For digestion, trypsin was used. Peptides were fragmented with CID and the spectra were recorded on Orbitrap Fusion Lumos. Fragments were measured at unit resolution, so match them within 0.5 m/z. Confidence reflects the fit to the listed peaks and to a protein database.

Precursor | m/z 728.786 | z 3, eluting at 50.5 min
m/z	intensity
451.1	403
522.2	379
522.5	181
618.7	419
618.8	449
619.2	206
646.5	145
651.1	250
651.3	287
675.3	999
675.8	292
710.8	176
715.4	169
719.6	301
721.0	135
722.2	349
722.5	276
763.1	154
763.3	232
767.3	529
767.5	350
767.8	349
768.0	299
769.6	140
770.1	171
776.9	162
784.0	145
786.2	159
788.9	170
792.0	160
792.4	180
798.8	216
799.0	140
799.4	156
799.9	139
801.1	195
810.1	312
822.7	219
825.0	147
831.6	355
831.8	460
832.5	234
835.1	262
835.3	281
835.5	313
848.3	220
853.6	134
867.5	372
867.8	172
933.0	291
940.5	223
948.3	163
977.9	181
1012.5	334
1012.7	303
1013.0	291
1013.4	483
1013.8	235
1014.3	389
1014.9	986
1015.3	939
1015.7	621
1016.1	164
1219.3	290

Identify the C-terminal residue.
Lysine [K].

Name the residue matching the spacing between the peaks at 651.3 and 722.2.
It works out to 70.9, which fits alanine (A) (residue mass 71.0).

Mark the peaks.
y1+ 451.1
y2+ 522.2
y3+ 651.3
y4+ 722.2
y5+ 835.5
y6+ 948.3
y9++ 798.8
y10++ 848.3
b6++ 618.8
b7++ 675.8
b9++ 767.3
b10++ 831.8
b11++ 867.5

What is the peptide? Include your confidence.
{"(tmtpro)-PSVSK(tmtpro)EILAEAK(tmtpro)": "99%"}

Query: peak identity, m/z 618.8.
The peak at m/z 618.8 belongs to b6++, i.e. the first 6 residues (PSVSKE), charge 2+.